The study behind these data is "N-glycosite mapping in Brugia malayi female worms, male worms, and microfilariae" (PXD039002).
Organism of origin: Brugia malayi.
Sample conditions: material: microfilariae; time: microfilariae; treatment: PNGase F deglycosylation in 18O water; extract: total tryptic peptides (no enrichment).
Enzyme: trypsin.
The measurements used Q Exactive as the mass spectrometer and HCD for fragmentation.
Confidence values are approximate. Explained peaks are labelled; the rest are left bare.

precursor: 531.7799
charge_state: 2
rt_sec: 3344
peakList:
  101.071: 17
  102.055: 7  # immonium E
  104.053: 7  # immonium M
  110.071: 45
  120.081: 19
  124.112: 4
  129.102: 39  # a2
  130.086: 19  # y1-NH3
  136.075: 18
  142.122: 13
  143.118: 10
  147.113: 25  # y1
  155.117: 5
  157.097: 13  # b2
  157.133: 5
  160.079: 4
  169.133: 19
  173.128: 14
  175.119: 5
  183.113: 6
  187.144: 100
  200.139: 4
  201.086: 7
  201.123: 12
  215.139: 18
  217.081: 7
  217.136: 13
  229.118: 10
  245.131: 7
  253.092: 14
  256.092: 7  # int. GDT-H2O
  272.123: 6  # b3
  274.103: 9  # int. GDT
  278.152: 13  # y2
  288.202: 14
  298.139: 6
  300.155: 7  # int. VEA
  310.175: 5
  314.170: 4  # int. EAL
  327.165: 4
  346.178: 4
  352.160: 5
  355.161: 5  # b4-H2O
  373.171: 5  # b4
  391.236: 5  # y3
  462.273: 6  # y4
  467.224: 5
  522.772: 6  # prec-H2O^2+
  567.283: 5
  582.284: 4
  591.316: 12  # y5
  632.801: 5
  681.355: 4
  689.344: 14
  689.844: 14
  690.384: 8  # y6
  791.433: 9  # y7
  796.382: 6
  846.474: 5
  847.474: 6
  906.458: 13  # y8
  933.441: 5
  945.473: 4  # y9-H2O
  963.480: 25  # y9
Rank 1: VGDTVEALMK, very strong, 99%
Calculated mass: 1061.5427 Da
Precursor mass error: +2.4 ppm
Bond coverage: 9 of 9
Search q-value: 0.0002
Observed mass: 1061.545 Da
Probable second peptide in the scan: TIIMTVHDVGTNYK (3+, m/z 531.28): 215.139 = b2, 310.175 = y2, 582.284 = y5, 681.355 = y6, 796.382 = y7, 933.441 = y8